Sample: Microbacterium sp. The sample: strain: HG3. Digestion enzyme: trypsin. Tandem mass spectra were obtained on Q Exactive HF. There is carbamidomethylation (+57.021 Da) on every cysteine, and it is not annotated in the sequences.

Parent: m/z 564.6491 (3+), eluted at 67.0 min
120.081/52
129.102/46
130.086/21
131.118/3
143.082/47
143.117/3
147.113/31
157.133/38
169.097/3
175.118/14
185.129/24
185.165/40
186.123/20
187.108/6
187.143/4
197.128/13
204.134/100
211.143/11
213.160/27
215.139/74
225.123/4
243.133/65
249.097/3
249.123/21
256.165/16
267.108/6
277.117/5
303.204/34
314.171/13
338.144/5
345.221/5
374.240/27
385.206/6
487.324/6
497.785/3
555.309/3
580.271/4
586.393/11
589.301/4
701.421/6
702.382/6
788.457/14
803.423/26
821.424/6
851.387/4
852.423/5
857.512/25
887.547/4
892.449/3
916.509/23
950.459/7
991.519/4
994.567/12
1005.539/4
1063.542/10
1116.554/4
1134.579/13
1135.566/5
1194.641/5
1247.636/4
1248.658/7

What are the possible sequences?
AAIEIAEHGVDVLAVGK
Estimated probability: 99%
Other candidates: none

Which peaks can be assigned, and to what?
129.102 y1-H2O
130.086 y1-NH3
143.082 b2
147.113 y1
186.123 y2-H2O
187.108 y2-NH3
204.134 y2
256.165 b3
303.204 y3
314.171 internal-AIE
338.144 internal-AEH
374.240 y4
385.206 b4
487.324 y5
497.785 y10(2+)
586.393 y6
701.421 y7
857.512 y9
892.449 b9
991.519 b10
994.567 y10
1194.641 y12
Likely interfering peptide: LVITIEDGIR (2+), giving y1 175.118, b2 213.160, y3 345.221, y6 702.382, y7 803.423, y8 916.509